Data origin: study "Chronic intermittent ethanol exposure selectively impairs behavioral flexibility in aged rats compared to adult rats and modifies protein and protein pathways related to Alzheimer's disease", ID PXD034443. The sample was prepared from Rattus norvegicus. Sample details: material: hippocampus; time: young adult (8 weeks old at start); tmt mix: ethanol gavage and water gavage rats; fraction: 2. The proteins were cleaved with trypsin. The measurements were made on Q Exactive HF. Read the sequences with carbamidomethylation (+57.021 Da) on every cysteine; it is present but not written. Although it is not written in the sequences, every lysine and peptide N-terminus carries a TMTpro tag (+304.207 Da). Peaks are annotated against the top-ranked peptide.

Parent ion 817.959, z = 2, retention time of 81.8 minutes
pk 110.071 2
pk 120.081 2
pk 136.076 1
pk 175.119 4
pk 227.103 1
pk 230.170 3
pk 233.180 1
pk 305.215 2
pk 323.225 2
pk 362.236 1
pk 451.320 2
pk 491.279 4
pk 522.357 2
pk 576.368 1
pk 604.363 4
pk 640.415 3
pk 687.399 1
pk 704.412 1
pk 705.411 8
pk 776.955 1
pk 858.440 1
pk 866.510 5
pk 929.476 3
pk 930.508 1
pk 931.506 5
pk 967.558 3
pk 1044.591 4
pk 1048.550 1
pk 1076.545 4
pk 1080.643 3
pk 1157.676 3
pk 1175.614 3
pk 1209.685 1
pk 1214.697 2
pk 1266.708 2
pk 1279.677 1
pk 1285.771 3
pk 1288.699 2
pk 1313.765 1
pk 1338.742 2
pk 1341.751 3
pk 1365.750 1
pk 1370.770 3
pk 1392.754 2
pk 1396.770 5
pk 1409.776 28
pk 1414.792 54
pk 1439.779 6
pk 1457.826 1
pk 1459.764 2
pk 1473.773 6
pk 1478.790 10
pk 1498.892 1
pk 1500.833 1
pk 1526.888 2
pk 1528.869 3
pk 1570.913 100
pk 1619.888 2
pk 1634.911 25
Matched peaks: y1 at 175.119; y6 at 704.412; y8 at 930.508; b1 at 362.236; b2 at 491.279; b3 at 604.363; b4 at 705.411; b6 at 931.506; b7 at 1044.591; b8 at 1157.676; b9 at 1214.697; b10 at 1313.765; y6-CH4SO at 640.415; y8-CH4SO at 866.510; y9-CH4SO at 967.558; y10-CH4SO at 1080.643; y11-CH4SO at 1209.685; b4-H2O at 687.399; a3 at 576.368; a10 at 1285.771; prec at 1634.911; cleaved tag at 305.215
Best hit: GEITPELLGVM[+15.9949]R
Match probability: 0.90
Mods: oxidation on M11 | Elemental formula: C65[13C]7H124N16[15N]2O22S | Explained intensity: 24% | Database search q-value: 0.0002 | From protein: Guanine nucleotide-binding protein G(z) subunit alpha (Gnaz, P19627) | Protein positions: 118-129 | Organism: Rattus norvegicus | Precursor neutral mass: 1633.903 Da